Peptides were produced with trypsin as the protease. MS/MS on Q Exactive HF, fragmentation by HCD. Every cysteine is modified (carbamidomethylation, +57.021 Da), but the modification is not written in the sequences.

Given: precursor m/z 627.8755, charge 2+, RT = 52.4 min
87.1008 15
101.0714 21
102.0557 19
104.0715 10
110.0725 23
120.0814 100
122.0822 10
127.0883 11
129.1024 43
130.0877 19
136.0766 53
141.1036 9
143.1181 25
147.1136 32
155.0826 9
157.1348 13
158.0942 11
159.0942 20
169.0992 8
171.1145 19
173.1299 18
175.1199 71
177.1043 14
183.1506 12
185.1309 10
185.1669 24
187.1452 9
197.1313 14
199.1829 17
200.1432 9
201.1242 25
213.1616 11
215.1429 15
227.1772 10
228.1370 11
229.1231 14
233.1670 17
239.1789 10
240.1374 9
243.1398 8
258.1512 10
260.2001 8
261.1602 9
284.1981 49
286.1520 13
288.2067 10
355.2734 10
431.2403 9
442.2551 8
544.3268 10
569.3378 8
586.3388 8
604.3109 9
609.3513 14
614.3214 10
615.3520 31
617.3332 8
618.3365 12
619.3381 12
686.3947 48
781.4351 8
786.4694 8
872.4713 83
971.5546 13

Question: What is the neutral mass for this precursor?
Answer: 1253.736 Da, the result of (m/z minus 1.00728) times 2.

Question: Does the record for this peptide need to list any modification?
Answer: Negative.

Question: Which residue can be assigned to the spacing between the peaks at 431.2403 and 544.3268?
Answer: The gap amounts to 113.0865; the matching residue is leucine or isoleucine (L/I) at residue mass 113.0841.

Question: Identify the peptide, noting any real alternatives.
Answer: LGLVWAALQGAR (confidence 99%)

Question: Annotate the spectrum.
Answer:
- 101.0714: Q immonium
- 143.1181: a2
- 158.0942: y1-NH3
- 159.0942: W immonium
- 171.1145: b2
- 175.1199: y1
- 284.1981: b3
- 286.1520: y3-NH3
- 431.2403: y4
- 544.3268: y5
- 569.3378: b5
- 615.3520: y6
- 686.3947: y7
- 872.4713: y8
- 971.5546: y9

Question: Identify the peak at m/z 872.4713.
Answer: At m/z 872.4713 the ion is y8, which denotes the last 8 residues (WAALQGAR), charge 1+.

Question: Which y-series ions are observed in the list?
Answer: y1, y4, y5, y6, y7, y8 and y9.